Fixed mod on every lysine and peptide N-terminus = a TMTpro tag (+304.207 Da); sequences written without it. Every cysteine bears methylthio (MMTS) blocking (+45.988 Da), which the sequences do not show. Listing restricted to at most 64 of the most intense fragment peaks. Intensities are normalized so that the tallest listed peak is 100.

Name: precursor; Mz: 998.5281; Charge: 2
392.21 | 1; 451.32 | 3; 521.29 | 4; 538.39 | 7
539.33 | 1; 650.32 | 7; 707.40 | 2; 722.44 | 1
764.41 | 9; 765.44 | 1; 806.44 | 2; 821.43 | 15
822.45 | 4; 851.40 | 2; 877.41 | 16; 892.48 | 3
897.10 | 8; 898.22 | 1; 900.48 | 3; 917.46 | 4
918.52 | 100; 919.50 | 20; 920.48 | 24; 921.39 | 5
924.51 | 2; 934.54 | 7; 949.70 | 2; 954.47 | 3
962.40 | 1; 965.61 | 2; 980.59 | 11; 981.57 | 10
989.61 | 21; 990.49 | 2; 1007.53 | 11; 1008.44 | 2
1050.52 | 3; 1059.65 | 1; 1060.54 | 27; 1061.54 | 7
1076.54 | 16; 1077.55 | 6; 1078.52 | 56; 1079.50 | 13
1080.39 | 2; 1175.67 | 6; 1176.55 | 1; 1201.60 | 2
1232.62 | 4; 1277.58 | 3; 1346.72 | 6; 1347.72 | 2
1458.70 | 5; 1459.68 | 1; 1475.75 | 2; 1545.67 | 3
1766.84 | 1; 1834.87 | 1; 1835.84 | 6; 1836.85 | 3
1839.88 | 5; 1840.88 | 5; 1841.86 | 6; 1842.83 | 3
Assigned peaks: 451.32 [y1 +K]; 538.39 [y2 +S]; 764.41 [y4 +PE]; 918.52 [y6 +PG]; 989.61 [y7 +A]; 1076.54 [y8 +S]; 1346.72 [y11 +GNV]; 1475.75 [y12 +E]; 392.21 [b1 +S]; 650.32 [b3 +EE]; 707.40 [b4 +G]; 920.48 [b6 +NV]; 1007.53 [b7 +S]; 1078.52 [b8 +A]; 1232.62 [b10 +PG]; 1545.67 [b13 +PES]; 900.48 [y6-H2O]; 1060.54 [b8-H2O]; 892.48 [a6]; 1050.52 [a8]; 821.43 [b5 or y5]; 539.33 [y2 13C]; 765.44 [y4 13C]; 919.50 [y6 13C]; 921.39 [b6 13C]; 1008.44 [b7 13C]; 1077.55 [y8 13C]; 1079.50 [b8 13C]; 1347.72 [y11 13C]
Putative peptide: SEEGNVSAPGPESK - 99%
Molecular formula: C72[13C]14H140N18[15N]4O31
Theoretical neutral mass: 1995.0406 Da
Precursor error: +0.5 ppm
From protein: Histone-lysine N-methyltransferase 2A (KMT2A, Q03164)
Position in protein: 1271-1284
Neutral mass: 1995.042 Da
Residues whose order the peaks leave open: N5-V6, P9-G10, P11-E12

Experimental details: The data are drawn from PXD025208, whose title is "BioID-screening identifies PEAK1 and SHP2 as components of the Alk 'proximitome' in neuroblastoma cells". The sample comes from Homo sapiens. The sample: strain: neuroblastoma cell line expressing inducible ALK-BirA*; material: cells; extract: streptavidin pull-down of biotinylated proteins. The protease used was trypsin. Instrument: Orbitrap Fusion Lumos, CID. Fragment tolerance: 0.5 m/z.